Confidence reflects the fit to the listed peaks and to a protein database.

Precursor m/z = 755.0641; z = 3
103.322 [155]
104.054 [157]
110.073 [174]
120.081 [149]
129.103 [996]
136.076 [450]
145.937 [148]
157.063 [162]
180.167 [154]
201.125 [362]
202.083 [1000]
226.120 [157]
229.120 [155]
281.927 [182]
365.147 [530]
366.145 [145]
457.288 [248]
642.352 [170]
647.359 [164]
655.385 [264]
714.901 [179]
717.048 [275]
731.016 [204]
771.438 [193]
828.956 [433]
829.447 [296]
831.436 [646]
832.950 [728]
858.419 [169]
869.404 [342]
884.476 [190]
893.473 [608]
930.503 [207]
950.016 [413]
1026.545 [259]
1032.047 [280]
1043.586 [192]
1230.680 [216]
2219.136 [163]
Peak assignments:
- y7, 831.436
- y8 +V, 930.503
- y9 +I, 1043.586
- y13²⁺, 714.901
- y14²⁺ +L, 771.438
- y15²⁺ +D, 828.956
- y16²⁺ +E, 893.473
- y17²⁺ +L, 950.016
- b2 +SN, 202.083
- b3 +Y, 365.147
- y1-H2O, 129.103
- y16-H2O²⁺, 884.476
- int DL-CO, 201.125
- int DL, 229.120
- imm Y, 136.076
Proposed sequence: SNYLEDLAQSVIVGQEDRVK
Confidence: 0.90
PTMs: none
Elemental formula: C97H159N27O35
Monoisotopic mass: 2262.1492 Da
Error: +9.4 ppm
Bond coverage: 9 of 19
From protein: Dimethylamine corrinoid protein 1 (DEACI_1254, A0A8S0WWY6)
Protein positions: 2-21

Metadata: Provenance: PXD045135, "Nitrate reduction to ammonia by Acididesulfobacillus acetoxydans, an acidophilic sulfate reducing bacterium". The sample was sourced from Acididesulfobacillus acetoxydans. The digestion used trypsin. Fragment spectra were generated by HCD and measured on Orbitrap Exploris 480.